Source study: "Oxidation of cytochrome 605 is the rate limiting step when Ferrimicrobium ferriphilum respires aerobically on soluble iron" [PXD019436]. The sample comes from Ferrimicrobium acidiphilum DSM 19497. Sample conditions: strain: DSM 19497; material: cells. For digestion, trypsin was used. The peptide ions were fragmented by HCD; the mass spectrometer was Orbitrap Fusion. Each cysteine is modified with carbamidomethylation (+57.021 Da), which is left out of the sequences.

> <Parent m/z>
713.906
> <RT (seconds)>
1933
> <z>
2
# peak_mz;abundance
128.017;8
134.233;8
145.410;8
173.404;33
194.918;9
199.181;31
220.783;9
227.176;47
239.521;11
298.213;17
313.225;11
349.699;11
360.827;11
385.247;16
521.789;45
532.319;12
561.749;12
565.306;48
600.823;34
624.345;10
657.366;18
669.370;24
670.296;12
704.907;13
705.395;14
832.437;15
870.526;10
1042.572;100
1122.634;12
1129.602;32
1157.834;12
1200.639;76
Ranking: {"ILASPIYHNLSAK": "confident"}
Monoisotopic mass: 1425.7980 Da | Matched intensity: 74% | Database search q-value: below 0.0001 | From protein: Anion-transporting ATPase (FEAC_18510, A0A0D8FVU0) | Location: 110-122 | Measured neutral mass: 1425.797 Da
Fragment annotation:
mz,ion
199.181,a2
227.176,b2
298.213,b3
385.247,b4
521.789,y9 2+
565.306,y10 2+
600.823,y11 2+
657.366,y12 2+
669.370,y6
704.907,p-H2O 2+
705.395,p-NH3 2+
832.437,y7
1042.572,y9
1122.634,b10
1129.602,y10
1200.639,y11